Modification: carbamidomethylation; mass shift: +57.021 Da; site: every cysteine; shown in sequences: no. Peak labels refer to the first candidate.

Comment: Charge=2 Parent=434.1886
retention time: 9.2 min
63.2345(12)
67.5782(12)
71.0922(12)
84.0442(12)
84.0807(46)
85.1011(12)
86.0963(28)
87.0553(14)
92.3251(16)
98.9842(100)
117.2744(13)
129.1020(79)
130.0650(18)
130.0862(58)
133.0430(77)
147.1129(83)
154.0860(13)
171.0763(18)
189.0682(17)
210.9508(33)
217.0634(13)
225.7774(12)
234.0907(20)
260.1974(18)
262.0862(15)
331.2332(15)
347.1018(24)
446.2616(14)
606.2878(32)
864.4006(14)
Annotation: 147.1129 = y1+ +K, 260.1974 = y2+ +L, 331.2332 = y3+ +A, 446.2616 = y4+ +D, 606.2878 = y5+ +C, 262.0862 = b2+ +CT, 129.1020 = y1-H2O+, 130.0862 = y1-NH3+, 133.0430 = a1+, 234.0907 = a2+, 347.1018 = CDA internal, 84.0807 = imm. K-NH3, 86.0963 = imm. L/I
Potential peptides:
1. CTCDALK | 99%
Error: +0.0 ppm
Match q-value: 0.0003
Neutral mass: 866.363 Da

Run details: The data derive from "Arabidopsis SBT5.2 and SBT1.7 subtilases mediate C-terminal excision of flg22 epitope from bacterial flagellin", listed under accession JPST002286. Apoplastic fluid or o-chlorophenol-extracted culture medium proteins (or gel pieces) reduced with TCEP, alkylated, Lys-C/trypsin digested, C18 desalted; flagellin digests extracted without trypsin. Nano-LC C18, Q Exactive DDA, HCD top10. Experimental condition: organism: Arabidopsis thaliana; strain: Columbia; material: native 2D gel piece of submerged culture medium; genotype: wild type; medium: B5 liquid medium with 1% sucrose; extract: in-gel Lys-C/trypsin digest. Enzyme: trypsin. Tandem mass spectra were obtained on Q Exactive by means of HCD fragmentation.